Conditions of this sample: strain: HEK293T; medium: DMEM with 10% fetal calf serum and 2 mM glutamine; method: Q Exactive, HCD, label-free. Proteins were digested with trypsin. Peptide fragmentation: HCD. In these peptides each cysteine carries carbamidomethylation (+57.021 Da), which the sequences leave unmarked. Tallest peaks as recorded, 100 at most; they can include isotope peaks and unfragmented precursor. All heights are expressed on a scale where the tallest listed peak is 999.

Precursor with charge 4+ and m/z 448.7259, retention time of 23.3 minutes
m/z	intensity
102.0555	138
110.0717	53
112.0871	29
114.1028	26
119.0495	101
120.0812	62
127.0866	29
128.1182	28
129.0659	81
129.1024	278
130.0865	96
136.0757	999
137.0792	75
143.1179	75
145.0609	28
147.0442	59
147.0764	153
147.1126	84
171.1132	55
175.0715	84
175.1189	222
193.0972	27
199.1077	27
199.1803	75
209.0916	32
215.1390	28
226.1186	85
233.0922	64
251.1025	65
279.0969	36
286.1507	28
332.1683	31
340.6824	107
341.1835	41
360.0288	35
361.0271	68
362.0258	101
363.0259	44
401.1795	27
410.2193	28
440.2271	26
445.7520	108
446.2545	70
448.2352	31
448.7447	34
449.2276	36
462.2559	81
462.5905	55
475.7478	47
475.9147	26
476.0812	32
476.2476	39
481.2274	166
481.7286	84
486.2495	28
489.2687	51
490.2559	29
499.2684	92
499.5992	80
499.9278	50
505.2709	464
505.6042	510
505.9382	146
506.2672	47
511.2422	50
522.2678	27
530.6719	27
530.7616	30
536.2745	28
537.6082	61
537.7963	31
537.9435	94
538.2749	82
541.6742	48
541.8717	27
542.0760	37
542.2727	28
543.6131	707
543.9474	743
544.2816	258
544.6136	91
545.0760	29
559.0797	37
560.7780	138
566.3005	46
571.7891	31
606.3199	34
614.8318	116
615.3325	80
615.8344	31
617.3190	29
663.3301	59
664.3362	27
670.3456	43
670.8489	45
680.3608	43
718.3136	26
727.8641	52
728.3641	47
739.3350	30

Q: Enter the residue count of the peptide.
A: Residue count: 15.

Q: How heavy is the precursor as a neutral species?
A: A neutral mass of 1790.874 Da follows from (m/z − 1.00728) × 4.

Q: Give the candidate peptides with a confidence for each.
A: YDERPGPSPLPHRDR
Estimated probability: 0.99

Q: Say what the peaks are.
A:
  102.06 E immonium
  110.07 H immonium
  112.09 R-NH3 immonium
  136.08 Y immonium
  137.08 Y immonium M+1
  175.12 y(1)
  251.10 a(2)
  279.10 b(2)
  286.15 ER internal
  332.17 y(5)-NH3 2+
  340.68 y(5) 2+
  341.18 y(5) 2+ M+1
  401.18 DER internal
  410.22 y(11) 3+
  440.23 ERPG internal
  445.75 y(7) 2+
  446.25 y(7) 2+ M+1
  462.26 y(12) 3+
  462.59 y(12) 3+ M+1
  489.27 y(8) 2+
  505.27 y(13) 3+
  505.60 y(13) 3+ M+1
  505.94 y(13) 3+ M+2
  537.80 y(9) 2+
  543.61 y(14) 3+
  543.95 y(14) 3+ M+1
  544.28 y(14) 3+ M+2
  544.61 y(14) 3+ M+3
  566.30 y(10) 2+
  606.32 y(11)-NH3 2+
  614.83 y(11) 2+
  615.33 y(11) 2+ M+1
  615.83 y(11) 2+ M+2
  663.33 y(5)-NH3
  664.34 y(5)-NH3 M+1
  680.36 y(5)
  718.31 b(6)

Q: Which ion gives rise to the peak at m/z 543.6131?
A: m/z 543.6131 is due to y(14) 3+, that is, the last 14 residues (DERPGPSPLPHRDR), charge 3+.

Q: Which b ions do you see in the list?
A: b2 and b6.

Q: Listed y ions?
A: y1, y5, y7, y8, y9, y10, y11, y12, y13 and y14.